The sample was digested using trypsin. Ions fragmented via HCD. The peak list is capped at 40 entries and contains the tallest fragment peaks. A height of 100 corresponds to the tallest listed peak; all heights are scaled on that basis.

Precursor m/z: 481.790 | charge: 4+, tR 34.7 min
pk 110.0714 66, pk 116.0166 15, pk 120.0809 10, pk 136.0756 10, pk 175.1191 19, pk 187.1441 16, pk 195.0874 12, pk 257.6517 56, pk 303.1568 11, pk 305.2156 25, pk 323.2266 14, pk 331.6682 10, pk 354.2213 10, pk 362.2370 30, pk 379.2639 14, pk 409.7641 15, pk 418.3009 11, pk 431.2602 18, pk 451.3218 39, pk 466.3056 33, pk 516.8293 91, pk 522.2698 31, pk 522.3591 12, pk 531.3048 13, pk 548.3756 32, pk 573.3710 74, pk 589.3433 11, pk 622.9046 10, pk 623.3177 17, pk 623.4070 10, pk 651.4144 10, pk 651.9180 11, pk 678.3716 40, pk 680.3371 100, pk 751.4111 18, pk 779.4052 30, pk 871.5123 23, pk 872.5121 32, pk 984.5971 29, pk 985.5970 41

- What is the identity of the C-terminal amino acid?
  Residue: lysine (K).

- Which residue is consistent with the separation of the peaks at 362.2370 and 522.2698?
  Gap 160.0328: cysteine (C) with carbamidomethylation, residue mass 160.0306.

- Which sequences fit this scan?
  (+304.21)-GC(+57.02)TGVITLNRPK(+304.21) (firm)

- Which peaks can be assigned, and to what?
  305.2156 → whole tag
362.2370 → b(1)
409.7641 → y(4)²⁺
451.3218 → y(1)
466.3056 → y(5)²⁺
516.8293 → y(6)²⁺
522.2698 → b(2)
548.3756 → y(2)
573.3710 → y(7)²⁺
622.9046 → y(8)²⁺
623.3177 → b(3)
623.4070 → y(8)²⁺+i
651.4144 → y(9)²⁺
651.9180 → y(9)²⁺+i
680.3371 → b(4)
751.4111 → a(5)
779.4052 → b(5)

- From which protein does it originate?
  3-hydroxyisobutyryl-CoA hydrolase, mitochondrial (HIBCH, Q6NVY1), residues 44 to 55.

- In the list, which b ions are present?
  b1, b2, b3, b4 and b5.

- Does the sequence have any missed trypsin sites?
  Missed cleavages: none.

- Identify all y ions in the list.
  y1, y2, y4, y5, y6, y7, y8 and y9.